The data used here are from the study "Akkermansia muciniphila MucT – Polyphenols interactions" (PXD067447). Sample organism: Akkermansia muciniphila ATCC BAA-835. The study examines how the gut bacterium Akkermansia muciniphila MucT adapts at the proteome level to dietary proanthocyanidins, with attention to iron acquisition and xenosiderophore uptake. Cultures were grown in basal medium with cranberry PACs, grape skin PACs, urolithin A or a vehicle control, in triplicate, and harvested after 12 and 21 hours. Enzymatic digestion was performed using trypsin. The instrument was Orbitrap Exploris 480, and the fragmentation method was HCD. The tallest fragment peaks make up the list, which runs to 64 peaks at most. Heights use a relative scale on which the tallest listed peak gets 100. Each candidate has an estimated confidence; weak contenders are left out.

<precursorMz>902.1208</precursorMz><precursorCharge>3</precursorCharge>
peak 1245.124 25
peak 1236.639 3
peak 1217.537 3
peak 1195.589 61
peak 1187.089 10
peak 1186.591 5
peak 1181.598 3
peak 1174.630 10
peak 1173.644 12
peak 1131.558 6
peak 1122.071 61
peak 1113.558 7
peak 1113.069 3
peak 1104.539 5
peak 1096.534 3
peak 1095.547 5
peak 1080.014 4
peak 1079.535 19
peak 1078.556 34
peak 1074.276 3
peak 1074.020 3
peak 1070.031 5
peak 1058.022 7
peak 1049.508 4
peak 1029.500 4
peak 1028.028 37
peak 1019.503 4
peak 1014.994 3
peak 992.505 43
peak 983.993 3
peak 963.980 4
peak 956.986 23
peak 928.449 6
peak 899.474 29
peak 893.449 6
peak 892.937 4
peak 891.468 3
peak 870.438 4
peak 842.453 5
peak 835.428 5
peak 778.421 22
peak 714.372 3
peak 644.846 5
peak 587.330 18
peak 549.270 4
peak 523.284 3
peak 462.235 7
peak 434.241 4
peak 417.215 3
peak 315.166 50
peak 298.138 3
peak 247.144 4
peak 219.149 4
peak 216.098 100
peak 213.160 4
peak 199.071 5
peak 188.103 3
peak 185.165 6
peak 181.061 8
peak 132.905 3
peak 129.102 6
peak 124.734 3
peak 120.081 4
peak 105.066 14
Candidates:
1. SQVFSTAADNQPAVDIRIC(pam)QGERK (weak, 60%)
Observed mass: 2703.341 Da
Peak assignments:
* 216.098 = b2
* 1122.071 = y20 2+
* 1195.589 = y21 2+
* 315.166 = b3
* 992.505 = y17 2+
* 1028.028 = y18 2+
* 1078.556 = y19 2+
* 899.474 = y15 2+
* 1245.124 = y22 2+
* 956.986 = y16 2+
* 778.421 = y13 2+
* 587.330 = y9 2+
* 1173.644 = y9
* 1187.089 = y21-NH3 2+
* 1113.558 = y20-NH3 2+
* 462.235 = b4
* 129.102 = y1-H2O
* 644.846 = y10 2+
* 1186.591 = y21-H2O 2+
* 842.453 = y14 2+
* 1070.031 = y19-NH3 2+
* 199.071 = b2-NH3
* 434.241 = a4
* 120.081 = imm F
* 219.149 = internal VF-CO
* 549.270 = b5
* 247.144 = internal VF
* 1019.503 = y18-NH3 2+
* 983.993 = y17-NH3 2+
* 1113.069 = y20-H2O 2+
* 298.138 = b3-NH3
* 188.103 = a2